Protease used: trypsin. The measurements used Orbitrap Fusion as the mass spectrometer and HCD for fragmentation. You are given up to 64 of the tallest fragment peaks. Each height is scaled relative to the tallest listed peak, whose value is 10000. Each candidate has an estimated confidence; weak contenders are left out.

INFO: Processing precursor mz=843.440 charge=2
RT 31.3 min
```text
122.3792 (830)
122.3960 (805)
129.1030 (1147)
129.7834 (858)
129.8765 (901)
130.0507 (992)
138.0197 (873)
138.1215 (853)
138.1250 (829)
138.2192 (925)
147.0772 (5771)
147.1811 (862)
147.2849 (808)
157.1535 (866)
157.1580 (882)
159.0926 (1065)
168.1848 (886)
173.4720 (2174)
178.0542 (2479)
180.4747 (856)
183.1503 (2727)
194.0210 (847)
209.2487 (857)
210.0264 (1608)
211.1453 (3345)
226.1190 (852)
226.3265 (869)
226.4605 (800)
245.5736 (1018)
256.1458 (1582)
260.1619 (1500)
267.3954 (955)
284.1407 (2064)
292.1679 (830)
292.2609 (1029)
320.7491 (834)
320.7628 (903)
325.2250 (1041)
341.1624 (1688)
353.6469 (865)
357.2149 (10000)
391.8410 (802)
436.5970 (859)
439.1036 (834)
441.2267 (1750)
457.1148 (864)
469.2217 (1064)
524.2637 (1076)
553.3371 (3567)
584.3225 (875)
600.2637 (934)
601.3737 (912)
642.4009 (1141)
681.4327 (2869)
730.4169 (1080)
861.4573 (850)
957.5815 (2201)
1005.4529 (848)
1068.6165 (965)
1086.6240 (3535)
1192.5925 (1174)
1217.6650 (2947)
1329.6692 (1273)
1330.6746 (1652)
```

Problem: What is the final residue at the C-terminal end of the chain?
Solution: Residue: glutamine (Q).

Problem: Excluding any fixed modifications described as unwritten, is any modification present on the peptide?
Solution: No.

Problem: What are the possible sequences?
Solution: GAGPWMELYKPVPLQ, very strong

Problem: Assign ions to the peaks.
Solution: 130.0507 (y1-NH3); 147.0772 (y1); 159.0926 (imm(W)); 183.1503 (internal-PL-CO); 211.1453 (internal-PL); 226.1190 (internal-AGP); 256.1458 (internal-PW-CO); 260.1619 (y2); 284.1407 (internal-PW); 292.1679 (internal-YK); 325.2250 (internal-KPV); 341.1624 (internal-GPW); 357.2149 (y3); 441.2267 (a5); 469.2217 (b5); 553.3371 (y5); 600.2637 (b6); 681.4327 (y6); 957.5815 (y8); 1005.4529 (b9); 1068.6165 (y9-H2O); 1086.6240 (y9); 1217.6650 (y10); 1329.6692 (b12); 1330.6746 (b12 iso1)

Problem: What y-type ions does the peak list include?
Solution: y1, y2, y3, y5, y6, y8, y9 and y10.

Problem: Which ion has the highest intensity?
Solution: Ion: y3. m/z: 357.2149. Corresponds to the last 3 residues (PLQ), charge 1+.